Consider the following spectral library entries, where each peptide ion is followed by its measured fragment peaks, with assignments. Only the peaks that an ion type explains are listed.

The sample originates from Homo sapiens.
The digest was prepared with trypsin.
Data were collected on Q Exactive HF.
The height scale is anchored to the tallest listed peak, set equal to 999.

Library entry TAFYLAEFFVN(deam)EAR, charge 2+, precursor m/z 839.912
136.076;545 [Y immonium]
145.097;196 [a2]
173.092;530 [b2]
175.119;375 [y1]
246.156;320 [y2]
283.144;363 [internal FY-CO]
311.139;188 [internal FY]
320.160;588 [b3]
375.198;321 [y3]
736.363;256 [y6]
883.430;558 [y7]
1012.473;469 [y8]
1083.511;943 [y9]
1084.513;999 [y9 iso1]
1196.595;465 [y10]
1359.659;104 [y11]
Confidence in the match: 98%

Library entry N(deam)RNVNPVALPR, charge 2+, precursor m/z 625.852
175.119;58 [y1]
255.109;151 [b2-NH3]
255.145;361 [y2-NH3]
272.135;27 [b2]
272.172;159 [y2]
348.675;53 [b6^2]
369.151;105 [b3-NH3]
568.339;999 [y10^2]
599.290;250 [b5]
617.338;217 [prec-NH3^2]
652.414;505 [y6]
766.457;228 [y7]
865.526;29 [y8]
866.448;238 [b8]
Confidence in the match: 99%

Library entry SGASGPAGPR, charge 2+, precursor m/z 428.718
145.061;652 [b2]
175.119;14 [y1]
188.103;37 [a3]
198.088;49 [b3-H2O]
216.098;252 [b3]
249.145;227 [y5^2]
277.656;31 [y6^2]
312.167;89 [y3-NH3]
329.193;157 [y3]
400.231;126 [y4]
497.284;562 [y5]
554.306;724 [y6]
641.338;999 [y7]
712.375;209 [y8]
769.396;61 [y9]
Confidence in the match: 99%